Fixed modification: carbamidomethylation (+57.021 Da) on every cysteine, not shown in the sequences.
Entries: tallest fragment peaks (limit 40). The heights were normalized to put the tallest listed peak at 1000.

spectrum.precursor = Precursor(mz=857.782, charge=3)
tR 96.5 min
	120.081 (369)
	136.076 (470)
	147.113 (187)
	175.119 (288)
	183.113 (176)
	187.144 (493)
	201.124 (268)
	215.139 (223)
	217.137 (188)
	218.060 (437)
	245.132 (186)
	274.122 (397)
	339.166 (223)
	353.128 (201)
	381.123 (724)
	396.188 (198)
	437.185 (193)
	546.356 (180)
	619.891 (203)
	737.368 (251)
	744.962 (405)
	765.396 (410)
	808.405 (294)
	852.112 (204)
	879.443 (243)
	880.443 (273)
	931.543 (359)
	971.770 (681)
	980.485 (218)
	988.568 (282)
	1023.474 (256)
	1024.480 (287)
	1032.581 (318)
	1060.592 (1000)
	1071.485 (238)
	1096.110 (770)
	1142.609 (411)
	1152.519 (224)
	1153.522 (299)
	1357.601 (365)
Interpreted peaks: imm(F) = 120.081, imm(Y) = 136.076, y1 = 175.119, b2 = 218.060, a3 = 353.128, b3 = 381.123, y10++ = 546.356, y11++ = 619.891, y13++ = 744.962, parent-NH3+++ = 852.112, y16++ = 931.543, y17++ = 988.568, y19++ = 1060.592, y20++ = 1096.110
Top candidate: CGYAGSNFPEHIFPALVGRPIIR 0.90
Molecular formula: C118H179N33O30S
Calculated monoisotopic mass: 2570.3216 Da
Explained intensity: 44%
Measured neutral mass: 2570.324 Da

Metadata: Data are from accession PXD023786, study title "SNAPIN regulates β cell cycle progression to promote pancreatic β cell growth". The sample was sourced from Mus musculus. The proteins were cleaved with trypsin. Note that the data were acquired on Orbitrap Fusion Lumos with HCD fragmentation.